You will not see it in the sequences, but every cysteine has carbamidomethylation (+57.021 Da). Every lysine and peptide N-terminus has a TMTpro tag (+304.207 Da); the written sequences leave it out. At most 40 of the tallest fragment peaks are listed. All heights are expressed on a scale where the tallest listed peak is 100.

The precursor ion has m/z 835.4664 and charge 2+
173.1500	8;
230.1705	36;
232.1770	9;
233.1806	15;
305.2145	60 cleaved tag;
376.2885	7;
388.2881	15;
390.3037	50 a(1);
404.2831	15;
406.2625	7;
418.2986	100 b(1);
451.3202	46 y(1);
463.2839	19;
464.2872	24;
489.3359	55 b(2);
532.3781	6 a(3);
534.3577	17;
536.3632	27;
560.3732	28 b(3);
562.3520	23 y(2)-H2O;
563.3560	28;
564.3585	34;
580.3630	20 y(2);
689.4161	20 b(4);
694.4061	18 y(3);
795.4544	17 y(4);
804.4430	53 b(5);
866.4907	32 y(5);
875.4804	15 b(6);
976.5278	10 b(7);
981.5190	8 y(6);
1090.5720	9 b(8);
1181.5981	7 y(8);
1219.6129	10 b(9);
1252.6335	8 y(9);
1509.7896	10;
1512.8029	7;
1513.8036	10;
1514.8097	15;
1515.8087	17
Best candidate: LAAEDATNEK (0.99)
PTMs: only the fixed ones
Formula: C59[13C]14H122N14[15N]4O25
Monoisotopic mass: 1668.9180 Da
Bonds covered: 9 of 9
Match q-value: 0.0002
From protein: Neurofilament light polypeptide (Nefl, P19527)
Protein positions: 148-157
Observed mass: 1668.918 Da
Stretches of unproven order: none

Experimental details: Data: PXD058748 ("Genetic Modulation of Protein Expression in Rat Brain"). Derived from Rattus norvegicus. Experimental condition: material: whole brain. Proteins were cut into peptides with trypsin. Mass spectrometer Orbitrap Fusion, fragmentation HCD.